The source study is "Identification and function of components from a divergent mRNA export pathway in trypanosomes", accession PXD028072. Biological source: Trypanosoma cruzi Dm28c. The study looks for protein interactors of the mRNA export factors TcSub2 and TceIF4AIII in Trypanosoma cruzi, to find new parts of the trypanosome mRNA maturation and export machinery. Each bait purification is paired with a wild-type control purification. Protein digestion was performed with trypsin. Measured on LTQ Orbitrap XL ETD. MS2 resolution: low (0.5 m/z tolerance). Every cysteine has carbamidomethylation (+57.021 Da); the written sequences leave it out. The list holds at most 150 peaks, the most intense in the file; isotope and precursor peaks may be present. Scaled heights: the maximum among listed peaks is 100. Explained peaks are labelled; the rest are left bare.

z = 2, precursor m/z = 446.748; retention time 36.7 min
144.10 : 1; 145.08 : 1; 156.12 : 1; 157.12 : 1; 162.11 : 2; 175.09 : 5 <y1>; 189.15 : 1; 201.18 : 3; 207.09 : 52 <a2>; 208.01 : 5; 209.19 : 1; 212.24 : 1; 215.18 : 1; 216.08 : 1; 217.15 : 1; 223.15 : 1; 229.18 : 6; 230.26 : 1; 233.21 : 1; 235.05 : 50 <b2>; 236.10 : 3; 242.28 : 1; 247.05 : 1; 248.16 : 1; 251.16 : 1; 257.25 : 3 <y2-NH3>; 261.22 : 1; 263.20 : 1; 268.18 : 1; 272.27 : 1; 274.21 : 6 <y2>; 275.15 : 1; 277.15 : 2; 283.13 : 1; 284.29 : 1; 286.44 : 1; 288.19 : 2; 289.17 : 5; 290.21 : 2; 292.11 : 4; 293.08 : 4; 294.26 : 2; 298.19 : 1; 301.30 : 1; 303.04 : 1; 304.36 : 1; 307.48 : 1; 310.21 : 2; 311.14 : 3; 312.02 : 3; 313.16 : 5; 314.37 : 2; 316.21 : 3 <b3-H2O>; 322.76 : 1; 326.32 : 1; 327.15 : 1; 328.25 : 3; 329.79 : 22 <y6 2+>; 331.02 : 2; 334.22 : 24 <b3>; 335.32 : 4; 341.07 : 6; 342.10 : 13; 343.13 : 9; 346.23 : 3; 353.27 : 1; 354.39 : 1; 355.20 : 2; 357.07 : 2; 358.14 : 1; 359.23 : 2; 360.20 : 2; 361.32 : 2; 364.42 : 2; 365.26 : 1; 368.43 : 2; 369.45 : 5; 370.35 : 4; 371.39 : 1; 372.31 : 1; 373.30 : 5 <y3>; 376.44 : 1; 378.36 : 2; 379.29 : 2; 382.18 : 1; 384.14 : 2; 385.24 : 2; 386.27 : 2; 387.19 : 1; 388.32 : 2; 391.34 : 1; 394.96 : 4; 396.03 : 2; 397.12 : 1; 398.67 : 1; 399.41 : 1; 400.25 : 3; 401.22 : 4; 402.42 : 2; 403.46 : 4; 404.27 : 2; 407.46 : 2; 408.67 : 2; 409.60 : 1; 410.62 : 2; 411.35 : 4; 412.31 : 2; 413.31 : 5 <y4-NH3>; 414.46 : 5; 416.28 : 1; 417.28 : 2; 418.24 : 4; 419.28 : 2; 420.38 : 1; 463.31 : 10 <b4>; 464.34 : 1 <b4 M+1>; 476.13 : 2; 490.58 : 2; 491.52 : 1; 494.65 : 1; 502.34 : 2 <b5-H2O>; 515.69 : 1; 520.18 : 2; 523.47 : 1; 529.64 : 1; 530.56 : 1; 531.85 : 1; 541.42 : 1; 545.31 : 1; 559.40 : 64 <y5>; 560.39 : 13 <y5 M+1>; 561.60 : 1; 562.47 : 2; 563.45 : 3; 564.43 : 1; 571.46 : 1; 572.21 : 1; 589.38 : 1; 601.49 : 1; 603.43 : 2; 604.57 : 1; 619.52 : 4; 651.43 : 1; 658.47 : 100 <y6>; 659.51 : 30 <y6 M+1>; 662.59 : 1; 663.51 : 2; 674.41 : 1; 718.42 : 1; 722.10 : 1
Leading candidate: SFVEGVVR
Confidence: 99%
PTMs: none
Calculated monoisotopic mass: 891.4814 Da
Matched intensity: 59%
Species: Trypanosoma cruzi